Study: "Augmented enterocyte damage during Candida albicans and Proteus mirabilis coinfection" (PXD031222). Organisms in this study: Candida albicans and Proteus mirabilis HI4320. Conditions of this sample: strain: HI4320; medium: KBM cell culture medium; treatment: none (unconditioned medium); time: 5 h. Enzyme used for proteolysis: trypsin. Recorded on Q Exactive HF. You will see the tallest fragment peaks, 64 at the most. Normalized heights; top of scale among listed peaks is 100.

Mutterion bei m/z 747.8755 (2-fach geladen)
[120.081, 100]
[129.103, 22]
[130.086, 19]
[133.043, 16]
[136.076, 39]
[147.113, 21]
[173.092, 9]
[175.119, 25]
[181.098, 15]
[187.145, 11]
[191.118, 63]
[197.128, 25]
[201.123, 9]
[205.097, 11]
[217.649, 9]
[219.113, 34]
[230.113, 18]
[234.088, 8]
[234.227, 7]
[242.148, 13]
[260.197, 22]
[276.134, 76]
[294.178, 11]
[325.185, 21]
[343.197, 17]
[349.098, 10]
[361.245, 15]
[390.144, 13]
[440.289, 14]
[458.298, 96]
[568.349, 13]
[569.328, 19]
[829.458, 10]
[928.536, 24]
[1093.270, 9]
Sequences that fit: {"AFGMC(cam)TQLQPTLK": "99%"}
Calculated mass: 1493.7371 Da; Error: -0.4 ppm; Share of listed intensity explained: 75%; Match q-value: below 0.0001; Source protein: Dipeptide ABC transporter, ATP-binding protein (dppF, B4EZ83); Species: Proteus mirabilis; Order not shown by the fragments: A1-F2, M4-Q9
Ions assigned:
[120.081, 100] "imm. F"
[129.103, 22] "y1-H2O"
[130.086, 19] "y1-NH3"
[133.043, 16] "imm. C(cam)"
[136.076, 39] "?"
[147.113, 21] "y1"
[173.092, 9] "?"
[175.119, 25] "?"
[181.098, 15] "?"
[187.145, 11] "?"
[191.118, 63] "a2"
[197.128, 25] "?"
[201.123, 9] "?"
[205.097, 11] "int FG"
[217.649, 9] "?"
[219.113, 34] "b2"
[230.113, 18] "int TQ"
[234.088, 8] "?"
[234.227, 7] "?"
[242.148, 13] "int QL"
[260.197, 22] "y2"
[276.134, 76] "b3"
[294.178, 11] "?"
[325.185, 21] "int TQL-H2O"
[343.197, 17] "int TQL"
[349.098, 10] "int GMC(cam)"
[361.245, 15] "y3"
[390.144, 13] "int C(cam)TQ"
[440.289, 14] "y4-H2O"
[458.298, 96] "y4"
[568.349, 13] "y5-H2O"
[569.328, 19] "y5-NH3"
[829.458, 10] "?"
[928.536, 24] "?"
[1093.270, 9] "?"